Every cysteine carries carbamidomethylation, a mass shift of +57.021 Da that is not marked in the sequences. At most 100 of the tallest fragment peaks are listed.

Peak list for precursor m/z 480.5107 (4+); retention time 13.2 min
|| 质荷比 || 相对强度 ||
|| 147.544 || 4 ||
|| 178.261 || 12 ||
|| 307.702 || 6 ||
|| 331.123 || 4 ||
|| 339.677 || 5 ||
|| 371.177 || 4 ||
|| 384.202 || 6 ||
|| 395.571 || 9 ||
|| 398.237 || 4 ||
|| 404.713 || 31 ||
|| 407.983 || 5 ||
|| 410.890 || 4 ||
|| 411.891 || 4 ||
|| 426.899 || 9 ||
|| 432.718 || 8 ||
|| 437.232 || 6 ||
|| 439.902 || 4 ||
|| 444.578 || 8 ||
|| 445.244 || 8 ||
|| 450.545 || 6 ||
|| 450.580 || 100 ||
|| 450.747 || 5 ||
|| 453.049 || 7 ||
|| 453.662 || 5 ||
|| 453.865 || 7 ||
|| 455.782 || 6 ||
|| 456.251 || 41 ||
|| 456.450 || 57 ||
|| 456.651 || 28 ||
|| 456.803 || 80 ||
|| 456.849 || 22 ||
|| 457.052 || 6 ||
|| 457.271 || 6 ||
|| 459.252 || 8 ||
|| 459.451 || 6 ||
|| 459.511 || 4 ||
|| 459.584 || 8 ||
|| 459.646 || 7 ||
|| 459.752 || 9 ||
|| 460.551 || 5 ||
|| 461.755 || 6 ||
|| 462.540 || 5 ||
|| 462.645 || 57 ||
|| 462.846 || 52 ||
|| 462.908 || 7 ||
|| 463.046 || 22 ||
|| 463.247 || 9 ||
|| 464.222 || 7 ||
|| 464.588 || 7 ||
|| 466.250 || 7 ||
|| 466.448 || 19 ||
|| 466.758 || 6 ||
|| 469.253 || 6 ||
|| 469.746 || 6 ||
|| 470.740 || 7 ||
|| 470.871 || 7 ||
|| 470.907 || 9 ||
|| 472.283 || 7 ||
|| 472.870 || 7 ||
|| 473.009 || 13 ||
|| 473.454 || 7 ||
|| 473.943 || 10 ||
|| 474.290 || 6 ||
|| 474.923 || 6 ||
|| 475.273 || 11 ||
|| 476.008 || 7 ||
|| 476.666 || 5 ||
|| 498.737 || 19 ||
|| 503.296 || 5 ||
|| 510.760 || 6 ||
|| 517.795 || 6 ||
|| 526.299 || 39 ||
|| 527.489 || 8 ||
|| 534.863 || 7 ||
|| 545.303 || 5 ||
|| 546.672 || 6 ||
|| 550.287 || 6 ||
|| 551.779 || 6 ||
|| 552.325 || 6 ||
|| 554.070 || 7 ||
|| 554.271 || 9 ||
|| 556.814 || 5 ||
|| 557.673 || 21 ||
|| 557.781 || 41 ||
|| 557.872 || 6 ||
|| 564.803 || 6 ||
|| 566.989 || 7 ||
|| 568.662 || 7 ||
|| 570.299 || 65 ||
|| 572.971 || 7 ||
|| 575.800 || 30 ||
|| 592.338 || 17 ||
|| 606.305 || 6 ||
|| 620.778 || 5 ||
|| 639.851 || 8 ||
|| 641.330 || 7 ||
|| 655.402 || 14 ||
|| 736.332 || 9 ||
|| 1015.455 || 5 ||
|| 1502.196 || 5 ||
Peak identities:
ion	m/z
y7	736.332
y8++	432.718
y11++	575.800
y11+++	384.202
y12++	639.851
y12+++	426.899
y13+++	450.580
b5	570.299
b6	641.330
b11++	592.338
p-H2O++++	476.008
ID: RLANDAKSAKKGGGDRQF, fair, 70%
Measured neutral mass: 1918.014 Da

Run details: Organism: Chlamydomonas reinhardtii. Conditions of this sample: run type: fraction series; strain: UTEX 90; material: whole-cell native extract; treatment: DSSO crosslinking (0.5 mM, 1 hour); extract: size exclusion chromatography fraction of native extract; fraction: SEC fraction 13. The sample was digested using chymotrypsin. Spectra from Orbitrap Fusion Lumos, fragmentation method CID.